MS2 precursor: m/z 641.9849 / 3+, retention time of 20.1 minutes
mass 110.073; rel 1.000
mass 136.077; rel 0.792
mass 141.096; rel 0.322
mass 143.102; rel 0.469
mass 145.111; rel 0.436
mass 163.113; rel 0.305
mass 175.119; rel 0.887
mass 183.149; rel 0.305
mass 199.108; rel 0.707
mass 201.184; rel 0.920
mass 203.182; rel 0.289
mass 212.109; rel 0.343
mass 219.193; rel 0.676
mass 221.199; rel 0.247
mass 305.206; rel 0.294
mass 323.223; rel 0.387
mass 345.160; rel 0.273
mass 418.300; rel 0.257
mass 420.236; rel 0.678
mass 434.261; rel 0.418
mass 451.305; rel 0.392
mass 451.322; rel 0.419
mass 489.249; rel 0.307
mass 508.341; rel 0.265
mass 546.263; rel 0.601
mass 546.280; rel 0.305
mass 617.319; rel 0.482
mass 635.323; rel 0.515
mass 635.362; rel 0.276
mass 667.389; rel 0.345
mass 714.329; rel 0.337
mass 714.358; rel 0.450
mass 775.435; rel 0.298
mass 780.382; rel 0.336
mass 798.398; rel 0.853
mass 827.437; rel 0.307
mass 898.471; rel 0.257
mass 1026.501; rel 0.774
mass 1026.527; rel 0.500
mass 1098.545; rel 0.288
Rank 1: [iTRAQ8plex]-DGGTYIDAIAPGGAADR
Assignment confidence: 99%
Runners-up: nothing close
Modifications: an iTRAQ 8-plex tag on the N-terminus; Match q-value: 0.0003; Precursor neutral mass: 1922.933 Da
Fragment matches:
mz,ion
175.119,y_1
798.398,b_5
136.077,Y immonium
1026.501,b_7
420.236,b_1
546.263,y_6
635.323,b_4
617.319,b_4-H2O
714.358,y_8
780.382,b_5-H2O
827.437,y_9
489.249,y_5
898.471,y_10

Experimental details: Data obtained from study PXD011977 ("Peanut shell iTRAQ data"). The sample comes from Arachis hypogaea. Sample details: run type: fraction series; material: shell; extract: high-pH reversed-phase peptide fraction; itraq channels: mixed treatment conditions. Protease used: trypsin. Measured on TripleTOF 5600.